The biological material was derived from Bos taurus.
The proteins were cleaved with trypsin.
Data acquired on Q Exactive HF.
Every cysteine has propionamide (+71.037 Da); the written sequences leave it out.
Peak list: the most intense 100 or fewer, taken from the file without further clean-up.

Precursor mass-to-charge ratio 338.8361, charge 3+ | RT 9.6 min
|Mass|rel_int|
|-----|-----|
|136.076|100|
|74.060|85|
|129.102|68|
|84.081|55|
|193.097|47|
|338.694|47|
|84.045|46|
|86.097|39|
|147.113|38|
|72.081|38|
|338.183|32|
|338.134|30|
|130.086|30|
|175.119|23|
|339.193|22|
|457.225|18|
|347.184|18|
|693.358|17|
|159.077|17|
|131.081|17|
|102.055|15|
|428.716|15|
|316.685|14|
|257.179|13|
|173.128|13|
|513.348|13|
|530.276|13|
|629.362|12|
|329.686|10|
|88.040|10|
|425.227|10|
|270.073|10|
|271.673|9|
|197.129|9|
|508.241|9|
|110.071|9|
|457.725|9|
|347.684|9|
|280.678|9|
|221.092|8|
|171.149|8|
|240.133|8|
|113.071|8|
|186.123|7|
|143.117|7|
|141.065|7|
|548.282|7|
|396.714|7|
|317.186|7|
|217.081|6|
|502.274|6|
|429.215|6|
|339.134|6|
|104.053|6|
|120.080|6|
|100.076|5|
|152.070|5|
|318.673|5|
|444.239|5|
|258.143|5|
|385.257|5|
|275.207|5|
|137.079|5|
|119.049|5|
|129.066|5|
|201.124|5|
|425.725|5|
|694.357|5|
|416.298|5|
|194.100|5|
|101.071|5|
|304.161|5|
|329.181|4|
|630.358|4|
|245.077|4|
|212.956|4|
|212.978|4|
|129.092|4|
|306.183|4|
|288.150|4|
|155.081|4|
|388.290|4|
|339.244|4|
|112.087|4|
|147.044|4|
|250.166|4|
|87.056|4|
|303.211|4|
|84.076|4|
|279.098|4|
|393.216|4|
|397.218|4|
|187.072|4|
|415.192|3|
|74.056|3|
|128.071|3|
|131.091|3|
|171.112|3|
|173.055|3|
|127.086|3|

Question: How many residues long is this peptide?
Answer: Length: 9 residues.

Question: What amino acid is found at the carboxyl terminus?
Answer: Lysine (K)

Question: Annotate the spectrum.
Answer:
* 72.081 = imm. V
* 74.060 = y1++
* 84.081 = imm. K-NH3
* 88.040 = imm. D
* 104.053 = imm. M
* 129.102 = y1-H2O
* 130.086 = y1-NH3
* 131.081 = a2
* 136.076 = imm. Y
* 137.079 = imm. Y isotope
* 141.065 = b2-H2O
* 147.113 = y1
* 159.077 = b2
* 318.673 = y5++
* 347.184 = y6++
* 347.684 = y6++ isotope
* 393.216 = y3
* 396.714 = y7-CH4SO++
* 397.218 = y7-CH4SO++ isotope
* 425.227 = y8-CH4SO++
* 425.725 = y8-CH4SO++ isotope
* 428.716 = y7++
* 429.215 = y7++ isotope
* 457.225 = y8++
* 457.725 = y8++ isotope
* 508.241 = y4
* 629.362 = y6-CH4SO
* 693.358 = y6
* 694.357 = y6 isotope

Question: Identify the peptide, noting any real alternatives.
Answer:
- TGYGKDM[Oxidation]VK, probability 99%

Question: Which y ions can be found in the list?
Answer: y1, y3, y4, y5, y6, y7 and y8.